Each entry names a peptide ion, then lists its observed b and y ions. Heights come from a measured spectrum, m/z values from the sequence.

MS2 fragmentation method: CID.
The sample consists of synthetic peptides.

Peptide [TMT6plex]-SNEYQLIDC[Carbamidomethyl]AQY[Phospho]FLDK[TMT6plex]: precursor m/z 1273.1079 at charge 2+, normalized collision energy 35
(376.276,200) "y1"
(431.245,50) "b2"
(491.303,80) "y2"
(560.288,150) "b3"
(604.387,80) "y3"
(723.351,160) "b4"
(734.823,10) "y9++"
(751.455,130) "y4"
(791.365,20) "y10++"
(847.907,10) "y11++"
(851.410,390) "b5"
(911.936,20) "y12++"
(964.494,460) "b6"
(993.468,40) "y13++"
(994.485,130) "y5"
(1077.578,529) "b7"
(1115.010,50) "y15++"
(1122.543,30) "y6"
(1192.605,999) "b8"
(1193.581,549) "y7"
(1352.635,100) "b9"
(1353.611,300) "y8"
(1423.672,90) "b10"
(1468.638,460) "y9"
(1551.731,110) "b11"
(1581.722,200) "y10"
(1694.806,160) "y11"
(1794.761,70) "b12"
(1822.865,20) "y12"
(1941.829,40) "b13"
(1985.928,70) "y13"

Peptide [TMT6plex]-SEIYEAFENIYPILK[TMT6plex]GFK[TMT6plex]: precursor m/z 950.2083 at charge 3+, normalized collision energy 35
(317.202,20) "b1"
(376.276,110) "y1"
(446.245,130) "b2"
(469.315,50) "y4++"
(523.344,40) "y2"
(525.857,100) "y5++"
(559.329,180) "b3"
(580.366,300) "y3"
(582.399,20) "y6++"
(630.926,749) "y7++"
(712.458,509) "y8++"
(722.392,170) "b4"
(769.000,70) "y9++"
(826.021,220) "y10++"
(851.435,370) "b5"
(890.542,140) "y11++"
(922.472,589) "b6"
(937.624,130) "y4"
(964.076,60) "y12++"
(999.595,220) "y13++"
(1050.708,160) "y5"
(1064.116,110) "y14++"
(1069.540,210) "b7"
(1135.130,380) "b15++"
(1145.648,90) "y15++"
(1163.792,160) "y6"
(1198.583,200) "b8"
(1202.190,180) "y16++"
(1237.175,170) "b17++"
(1260.844,999) "y7"
(1266.711,90) "y17++"
(1312.626,290) "b9"
(1423.908,300) "y8"
(1425.710,280) "b10"
(1536.992,20) "y9"
(1588.773,210) "b11"
(1651.035,30) "y10"
(1798.910,30) "b13"
(1911.994,20) "b14"

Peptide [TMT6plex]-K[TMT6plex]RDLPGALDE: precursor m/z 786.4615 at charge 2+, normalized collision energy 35
(563.361,30) "b6++"
(587.428,20) "b1"
(598.879,50) "b7++"
(601.283,40) "y6"
(655.421,80) "b8++"
(712.935,999) "b9++"
(714.367,170) "y7"
(743.529,10) "b2"
(858.556,200) "b3"
(971.640,30) "b4"

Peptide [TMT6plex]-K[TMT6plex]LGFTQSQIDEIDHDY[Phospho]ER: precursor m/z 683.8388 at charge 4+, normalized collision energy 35
(267.097,10) "y5+++"
(294.218,30) "b1++"
(304.162,10) "y2"
(331.613,10) "y4++"
(343.134,40) "y7+++"
(350.760,30) "b2++"
(379.270,30) "b3++"
(386.148,20) "y8+++"
(400.142,210) "y5++"
(452.805,80) "b4++"
(457.656,90) "y6++"
(462.185,10) "y10+++"
(503.328,70) "b5++"
(514.198,130) "y7++"
(547.191,160) "y3"
(567.358,320) "b6++"
(576.568,60) "y13+++"
(578.719,110) "y8++"
(587.428,130) "b1"
(610.874,190) "b7++"
(636.232,130) "y9++"
(659.274,310) "y15+++"
(662.218,999) "y4"
(674.903,490) "b8++"
(678.281,60) "y16+++"
(691.046,30) "b14+++"
(692.774,40) "y10++"
(700.512,30) "b2"
(715.976,50) "y17+++"
(729.388,170) "b15+++"
(731.445,220) "b9++"
(756.804,20) "y11++"
(757.534,40) "b3"
(788.959,809) "b10++"
(799.277,210) "y5"
(800.320,130) "y12++"
(810.398,80) "b16+++"
(853.480,869) "b11++"
(864.349,30) "y13++"
(904.602,40) "b4"
(910.022,80) "b12++"
(914.304,250) "y6"
(914.873,130) "y14++"
(967.535,300) "b13++"
(988.407,10) "y15++"
(1005.650,10) "b5"
(1016.918,40) "y16++"
(1027.388,70) "y7"
(1036.065,50) "b14++"
(1133.708,20) "b6"
(1156.431,10) "y8"
(1220.740,20) "b7"
(1271.458,40) "y9"
(1384.542,10) "y10"

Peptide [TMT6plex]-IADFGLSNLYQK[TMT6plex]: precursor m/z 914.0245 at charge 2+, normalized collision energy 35
(343.254,160) "b1"
(376.276,160) "y1"
(414.291,110) "b2"
(504.334,170) "y2"
(529.318,999) "b3"
(667.398,280) "y3"
(676.387,160) "b4"
(733.408,200) "b5"
(780.482,110) "y4"
(846.492,250) "b6"
(894.525,160) "y5"
(933.524,90) "b7"
(981.557,360) "y6"
(1047.567,160) "b8"
(1094.641,100) "y7"
(1151.662,340) "y8"
(1160.651,210) "b9"
(1298.731,979) "y9"
(1323.715,150) "b10"
(1413.758,180) "y10"
(1451.773,150) "b11"
(1484.795,280) "y11"

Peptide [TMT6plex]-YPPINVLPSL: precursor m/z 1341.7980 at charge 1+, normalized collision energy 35
(393.234,20) "b1"
(490.286,10) "b2"
(700.423,70) "b4"
(814.466,150) "b5"
(913.534,390) "b6"
(949.572,729) "y9"
(1026.619,999) "b7"
(1123.671,20) "b8"
(1210.703,100) "b9"